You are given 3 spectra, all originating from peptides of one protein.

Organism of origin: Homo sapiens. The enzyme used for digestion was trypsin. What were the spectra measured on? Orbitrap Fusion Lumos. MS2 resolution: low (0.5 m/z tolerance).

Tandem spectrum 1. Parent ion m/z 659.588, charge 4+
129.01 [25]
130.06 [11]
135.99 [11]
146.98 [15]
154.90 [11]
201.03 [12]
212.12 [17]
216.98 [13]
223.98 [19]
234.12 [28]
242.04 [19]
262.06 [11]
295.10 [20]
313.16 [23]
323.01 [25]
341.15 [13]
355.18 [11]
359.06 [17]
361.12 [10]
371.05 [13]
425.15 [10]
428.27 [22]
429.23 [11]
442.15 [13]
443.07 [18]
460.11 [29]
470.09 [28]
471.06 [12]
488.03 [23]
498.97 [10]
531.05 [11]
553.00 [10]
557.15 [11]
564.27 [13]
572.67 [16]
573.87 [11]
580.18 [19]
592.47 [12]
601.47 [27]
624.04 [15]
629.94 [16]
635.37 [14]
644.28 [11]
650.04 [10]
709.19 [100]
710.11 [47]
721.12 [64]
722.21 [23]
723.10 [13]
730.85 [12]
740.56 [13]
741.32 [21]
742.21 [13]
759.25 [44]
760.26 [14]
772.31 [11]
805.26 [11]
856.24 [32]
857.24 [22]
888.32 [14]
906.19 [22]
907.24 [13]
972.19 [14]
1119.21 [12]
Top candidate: M(ox)NNKPLFLHHVIM(ox)HGIPNFESK (very strong, 98%)
Peak labels:
m/z 129.01: y(1)-H2O
m/z 146.98: y(1)
m/z 234.12: y(2)
m/z 262.06: b(2)
m/z 359.06: b(3)-NH3
m/z 488.03: b(8)++ or b(12)+++
m/z 601.47: b(15)+++ or b(5)
m/z 721.12: y(6)
m/z 722.21: y(6) isotope
m/z 730.85: b(12)++
m/z 888.32: y(15)++

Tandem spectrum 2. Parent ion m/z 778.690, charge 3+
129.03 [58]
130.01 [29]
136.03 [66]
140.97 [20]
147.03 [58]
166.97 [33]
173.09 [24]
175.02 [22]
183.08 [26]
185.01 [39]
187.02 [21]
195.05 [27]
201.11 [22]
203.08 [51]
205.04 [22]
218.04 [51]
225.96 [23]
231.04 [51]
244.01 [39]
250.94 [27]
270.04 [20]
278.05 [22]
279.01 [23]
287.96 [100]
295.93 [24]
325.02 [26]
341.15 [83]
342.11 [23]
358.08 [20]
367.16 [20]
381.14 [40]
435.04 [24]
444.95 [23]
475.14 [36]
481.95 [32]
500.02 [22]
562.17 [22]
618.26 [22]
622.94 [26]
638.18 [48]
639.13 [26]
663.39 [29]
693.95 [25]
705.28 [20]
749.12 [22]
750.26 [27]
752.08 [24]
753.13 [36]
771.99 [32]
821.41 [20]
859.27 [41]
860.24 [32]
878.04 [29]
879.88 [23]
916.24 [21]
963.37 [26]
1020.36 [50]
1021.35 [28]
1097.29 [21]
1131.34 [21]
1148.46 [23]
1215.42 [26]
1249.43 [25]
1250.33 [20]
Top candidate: DDGM(ox)EEVVGHTQGPLDGSLYAK (very strong, 99%)
Peak labels:
m/z 129.03: y(1)-H2O
m/z 136.03: Y immonium
m/z 147.03: y(1)
m/z 201.11: y(2)-NH3
m/z 203.08: a(2)
m/z 218.04: y(2)
m/z 231.04: b(2)
m/z 270.04: b(3)-H2O
m/z 287.96: b(3)
m/z 381.14: y(3)
m/z 435.04: b(4)
m/z 481.95: y(14)+++
m/z 638.18: y(6)
m/z 639.13: y(6) isotope
m/z 693.95: y(13)++
m/z 753.13: y(7)
m/z 771.99: y(15)++
m/z 821.41: y(16)++
m/z 963.37: y(9)
m/z 1020.36: y(10)
m/z 1021.35: y(10) isotope
m/z 1148.46: y(11)
m/z 1249.43: y(12)
m/z 1250.33: y(12) isotope

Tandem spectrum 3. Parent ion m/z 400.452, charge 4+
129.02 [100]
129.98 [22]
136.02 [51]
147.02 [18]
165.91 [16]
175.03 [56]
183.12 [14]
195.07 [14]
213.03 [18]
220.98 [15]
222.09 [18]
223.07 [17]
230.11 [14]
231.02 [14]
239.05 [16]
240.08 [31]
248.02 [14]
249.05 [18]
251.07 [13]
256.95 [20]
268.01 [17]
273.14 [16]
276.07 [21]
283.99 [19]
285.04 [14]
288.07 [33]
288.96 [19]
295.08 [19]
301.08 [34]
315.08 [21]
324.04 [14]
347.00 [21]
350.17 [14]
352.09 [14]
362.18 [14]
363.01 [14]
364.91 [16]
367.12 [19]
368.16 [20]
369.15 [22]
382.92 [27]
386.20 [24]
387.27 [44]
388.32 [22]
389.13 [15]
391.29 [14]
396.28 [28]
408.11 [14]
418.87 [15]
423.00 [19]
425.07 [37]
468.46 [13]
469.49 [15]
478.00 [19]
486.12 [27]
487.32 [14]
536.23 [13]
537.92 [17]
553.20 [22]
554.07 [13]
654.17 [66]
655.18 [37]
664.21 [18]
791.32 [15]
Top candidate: EKQGAMYHTQHLR (very strong, 99%)
Peak labels:
m/z 136.02: Y immonium
m/z 175.03: y(1)
m/z 222.09: b(4)++
m/z 230.11: a(2)
m/z 240.08: b(2)-H2O
m/z 288.07: y(2)
m/z 386.20: b(3) or y(9)+++
m/z 425.07: y(3)
m/z 536.23: y(4)-NH3
m/z 553.20: y(4)
m/z 654.17: y(5)
m/z 655.18: y(5) isotope
m/z 791.32: y(6)

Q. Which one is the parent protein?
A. Tensin-1 (TNS1, Q9HBL0).